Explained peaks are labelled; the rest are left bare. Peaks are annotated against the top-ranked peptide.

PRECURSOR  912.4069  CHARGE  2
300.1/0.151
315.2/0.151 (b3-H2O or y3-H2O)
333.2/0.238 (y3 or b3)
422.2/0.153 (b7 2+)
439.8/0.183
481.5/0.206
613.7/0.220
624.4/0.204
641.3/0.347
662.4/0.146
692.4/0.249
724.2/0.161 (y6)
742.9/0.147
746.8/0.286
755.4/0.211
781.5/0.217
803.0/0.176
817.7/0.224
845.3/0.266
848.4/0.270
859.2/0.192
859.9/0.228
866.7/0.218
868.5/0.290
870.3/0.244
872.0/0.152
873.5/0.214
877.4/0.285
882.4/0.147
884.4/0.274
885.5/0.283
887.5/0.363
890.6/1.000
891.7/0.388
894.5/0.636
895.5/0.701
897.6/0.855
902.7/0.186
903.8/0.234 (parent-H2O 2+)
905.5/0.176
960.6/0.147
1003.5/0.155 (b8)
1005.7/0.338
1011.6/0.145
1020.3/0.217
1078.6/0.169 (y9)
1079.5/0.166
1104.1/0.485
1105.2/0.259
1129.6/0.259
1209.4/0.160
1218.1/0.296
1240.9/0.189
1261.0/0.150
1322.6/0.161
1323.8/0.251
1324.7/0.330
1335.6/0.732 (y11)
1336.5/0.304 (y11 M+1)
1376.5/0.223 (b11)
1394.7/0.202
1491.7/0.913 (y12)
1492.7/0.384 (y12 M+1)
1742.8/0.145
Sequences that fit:
#1 TAC(cam)RPC(cam)PC(cam)PYIDASR (confidence 0.99)
Mods: carbamidomethylation on C3, carbamidomethylation on C6 and carbamidomethylation on C8 | Precursor error: +4.4 ppm | Backbone bonds with an ion: 7 of 14 | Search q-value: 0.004 | Neutral mass: 1822.799 Da | Specificity: one end was not made by the enzyme | Order not fixed by the main ion series: T1-C3, P5-C6, Y10-I11, D12-R15

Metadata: In terms of species, the sample is from Canis lupus familiaris. Experimental condition: strain: MDCK; material: extracellular vesicles from conditioned medium; medium: MEM with 5% exosome-depleted FBS; extract: ultracentrifugation pellet, tryptic digest. The protease used was trypsin. Run on LTQ Orbitrap Elite. Fragments were measured at unit resolution, so match them within 0.5 m/z.